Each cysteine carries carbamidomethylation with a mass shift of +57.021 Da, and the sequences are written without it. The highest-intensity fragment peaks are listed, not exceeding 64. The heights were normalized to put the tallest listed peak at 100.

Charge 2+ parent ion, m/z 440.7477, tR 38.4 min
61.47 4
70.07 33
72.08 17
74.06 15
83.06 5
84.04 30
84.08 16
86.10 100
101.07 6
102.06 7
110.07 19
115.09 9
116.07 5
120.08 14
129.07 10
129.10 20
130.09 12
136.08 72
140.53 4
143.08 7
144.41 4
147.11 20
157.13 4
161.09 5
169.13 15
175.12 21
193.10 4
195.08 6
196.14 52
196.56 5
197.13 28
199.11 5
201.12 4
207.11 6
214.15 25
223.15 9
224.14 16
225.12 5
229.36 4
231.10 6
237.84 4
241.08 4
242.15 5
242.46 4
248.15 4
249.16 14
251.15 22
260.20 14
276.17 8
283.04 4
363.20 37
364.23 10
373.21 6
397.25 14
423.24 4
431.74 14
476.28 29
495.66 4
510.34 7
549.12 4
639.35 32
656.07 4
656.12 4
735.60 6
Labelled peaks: [(74.06, "imm T"), (84.04, "imm Q-NH3"), (86.10, "imm L/I"), (101.07, "a1"), (136.08, "imm Y"), (175.12, "y1"), (201.12, "LS internal"), (214.15, "a2"), (224.14, "b2-H2O"), (225.12, "b2-NH3"), (242.15, "b2"), (276.17, "y2"), (363.20, "y3"), (431.74, "prec-H2O++"), (476.28, "y4"), (639.35, "y5")]
Peptide candidates:
1. QLYLSTR (very strong)
Modifications: none
Molecular formula: C39H65N11O12
Precursor mass error: -0.6 ppm
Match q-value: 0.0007
Precursor neutral mass: 879.481 Da
Order taken from the database: Q1-L2

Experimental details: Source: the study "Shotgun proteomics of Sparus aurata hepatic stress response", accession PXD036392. Species sampled: Sparus aurata. Conditions of this sample: material: liver; trial: overcrowding; time: 54 days. Proteolysis was carried out with trypsin. Measured on Q Exactive.